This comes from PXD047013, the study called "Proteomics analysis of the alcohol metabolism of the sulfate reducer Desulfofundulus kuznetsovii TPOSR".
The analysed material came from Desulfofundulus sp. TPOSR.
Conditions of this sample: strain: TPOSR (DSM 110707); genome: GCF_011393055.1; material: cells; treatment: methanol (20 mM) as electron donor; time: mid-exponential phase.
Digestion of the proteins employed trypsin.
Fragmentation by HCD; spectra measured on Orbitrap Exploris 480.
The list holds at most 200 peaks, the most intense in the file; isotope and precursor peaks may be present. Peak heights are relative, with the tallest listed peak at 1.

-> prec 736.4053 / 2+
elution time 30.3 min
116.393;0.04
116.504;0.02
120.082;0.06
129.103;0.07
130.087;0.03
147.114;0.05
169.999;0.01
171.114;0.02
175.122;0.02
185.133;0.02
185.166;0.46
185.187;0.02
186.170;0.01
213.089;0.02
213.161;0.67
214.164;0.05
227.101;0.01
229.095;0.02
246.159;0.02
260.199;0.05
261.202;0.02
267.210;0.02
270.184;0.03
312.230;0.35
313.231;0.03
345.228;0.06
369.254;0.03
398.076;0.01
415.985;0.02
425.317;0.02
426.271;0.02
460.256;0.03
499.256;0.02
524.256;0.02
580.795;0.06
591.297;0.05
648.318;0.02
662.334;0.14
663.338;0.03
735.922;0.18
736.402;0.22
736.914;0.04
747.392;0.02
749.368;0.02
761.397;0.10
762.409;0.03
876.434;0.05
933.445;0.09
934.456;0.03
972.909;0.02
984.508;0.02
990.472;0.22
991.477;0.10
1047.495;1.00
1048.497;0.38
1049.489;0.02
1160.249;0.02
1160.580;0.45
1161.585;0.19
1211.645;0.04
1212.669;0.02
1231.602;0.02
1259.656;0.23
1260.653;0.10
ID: VIVIGGGDVAMDVAR
Estimated confidence: 0.99
PTMs: none | Formula: C63H110N18O20S | Calculated mass: 1470.7864 Da | Mass error: +6.5 ppm | Share of listed intensity explained: 83% | Cleavages seen: 13 of 14 | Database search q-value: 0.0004 | Precursor neutral mass: 1470.796 Da | Stretches of unproven order: V1-I2
Assignments: [(175.122, "y1"), (246.159, "y2"), (345.228, "y3"), (460.256, "y4"), (591.297, "y5"), (662.334, "y6"), (761.397, "y7"), (876.434, "y8"), (933.445, "y9"), (990.472, "y10"), (1047.495, "y11"), (524.256, "y11 2+"), (1160.580, "y12"), (580.795, "y12 2+"), (1259.656, "y13"), (213.161, "b2"), (312.230, "b3"), (425.317, "b4"), (185.166, "a2"), (736.402, "prec 2+"), (171.114, "internal IG"), (270.184, "internal VIG"), (186.170, "a2 isotope"), (214.164, "b2 isotope"), (313.231, "b3 isotope"), (663.338, "y6 isotope"), (934.456, "y9 isotope"), (991.477, "y10 isotope"), (1048.497, "y11 isotope"), (1161.585, "y12 isotope"), (1260.653, "y13 isotope")]